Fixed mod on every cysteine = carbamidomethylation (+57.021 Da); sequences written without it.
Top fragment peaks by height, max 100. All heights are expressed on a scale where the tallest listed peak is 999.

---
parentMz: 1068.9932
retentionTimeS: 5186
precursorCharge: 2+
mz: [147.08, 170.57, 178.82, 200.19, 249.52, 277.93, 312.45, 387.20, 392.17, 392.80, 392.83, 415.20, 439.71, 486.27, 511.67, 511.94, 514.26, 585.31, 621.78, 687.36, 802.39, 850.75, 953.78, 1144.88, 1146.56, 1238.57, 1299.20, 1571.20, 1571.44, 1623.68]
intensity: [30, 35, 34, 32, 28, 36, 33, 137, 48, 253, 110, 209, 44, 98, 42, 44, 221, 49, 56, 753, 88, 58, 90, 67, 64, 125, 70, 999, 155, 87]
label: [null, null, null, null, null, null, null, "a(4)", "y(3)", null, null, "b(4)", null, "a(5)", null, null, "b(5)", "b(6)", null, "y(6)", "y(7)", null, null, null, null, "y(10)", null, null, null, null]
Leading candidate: [Gln->pyro-Glu]-QGVFVAGDAASYWDPVVGCR
Posterior probability: 0.90
Modifications: cyclisation to pyroglutamate on the N-terminus; Elemental formula: C96H137N25O29S; Calculated monoisotopic mass: 2135.9735 Da; Error: -0.8 ppm; Matched intensity: 42%; Bond coverage: 7 of 19; Protein: Disulfide oxidoreductase, putative (A0A3Q0KMX7); Location: 607-626; Order not fixed by the main ion series: Q1-F4, G7-A10, S11-W13, P15-V17, G18-R20

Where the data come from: In terms of species, the sample is from Schistosoma mansoni. Recorded for this sample: material: esophageal fragment of adult worm; time: adult, 45 days after mouse infection. Digestion: trypsin. Acquisition instrument: Q Exactive HF.